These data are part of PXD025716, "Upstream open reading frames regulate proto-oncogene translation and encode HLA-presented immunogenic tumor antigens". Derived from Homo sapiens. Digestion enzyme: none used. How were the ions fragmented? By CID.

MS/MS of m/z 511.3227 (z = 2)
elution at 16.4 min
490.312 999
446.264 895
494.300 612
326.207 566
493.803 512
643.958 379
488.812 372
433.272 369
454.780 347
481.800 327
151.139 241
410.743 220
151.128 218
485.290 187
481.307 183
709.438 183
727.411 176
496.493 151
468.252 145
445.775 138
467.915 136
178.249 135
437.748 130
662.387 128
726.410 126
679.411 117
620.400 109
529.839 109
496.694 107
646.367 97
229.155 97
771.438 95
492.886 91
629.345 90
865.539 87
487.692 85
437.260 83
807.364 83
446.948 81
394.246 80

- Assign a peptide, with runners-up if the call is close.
  RRARGVPPL, almost certain

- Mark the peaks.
  229.155 y2 | 326.207 y3 | 433.272 y8++ | 437.260 b8-NH3++ | 445.775 b8++ | 679.411 b6-NH3 | 709.438 y7 | 865.539 y8

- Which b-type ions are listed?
  b8.

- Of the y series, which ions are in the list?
  y2, y3, y7 and y8.

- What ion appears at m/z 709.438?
  The ion y7 accounts for m/z 709.438: the last 7 residues (ARGVPPL), charge 1+.